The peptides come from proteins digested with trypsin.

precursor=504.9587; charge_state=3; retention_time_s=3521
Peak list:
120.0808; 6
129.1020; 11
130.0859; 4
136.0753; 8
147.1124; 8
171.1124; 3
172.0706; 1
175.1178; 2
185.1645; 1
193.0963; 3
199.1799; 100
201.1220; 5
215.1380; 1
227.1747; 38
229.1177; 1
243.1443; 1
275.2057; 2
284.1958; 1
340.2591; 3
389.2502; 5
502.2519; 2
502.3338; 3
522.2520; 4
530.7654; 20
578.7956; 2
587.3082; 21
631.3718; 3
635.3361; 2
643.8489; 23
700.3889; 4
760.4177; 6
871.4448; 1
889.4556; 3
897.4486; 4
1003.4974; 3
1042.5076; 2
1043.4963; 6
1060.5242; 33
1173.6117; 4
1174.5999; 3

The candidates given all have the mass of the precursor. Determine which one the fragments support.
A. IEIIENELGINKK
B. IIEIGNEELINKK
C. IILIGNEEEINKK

IILIGNEEEINKK, choice C.

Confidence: 99%
Annotation:
- y1, 147.11
- y2, 275.21
- y3, 389.25
- y4, 502.33
- y5, 631.37
- y6, 760.42
- y7, 889.46
- y8, 1003.50
- y8++, 502.25
- y9, 1060.52
- y9++, 530.77
- y10, 1173.61
- y10++, 587.31
- y11++, 643.85
- y12++, 700.39
- b2, 227.17
- b3, 340.26
- y1-H2O, 129.10
- y1-NH3, 130.09
- y7-H2O, 871.44
- y9-H2O, 1042.51
- y9-NH3, 1043.50
- y9-NH3++, 522.25
- y10-NH3++, 578.80
- y11-NH3++, 635.34
- a2, 199.18
- internal-IG, 171.11
- internal-GN, 172.07
- internal-NK, 243.14
- internal-LIG, 284.20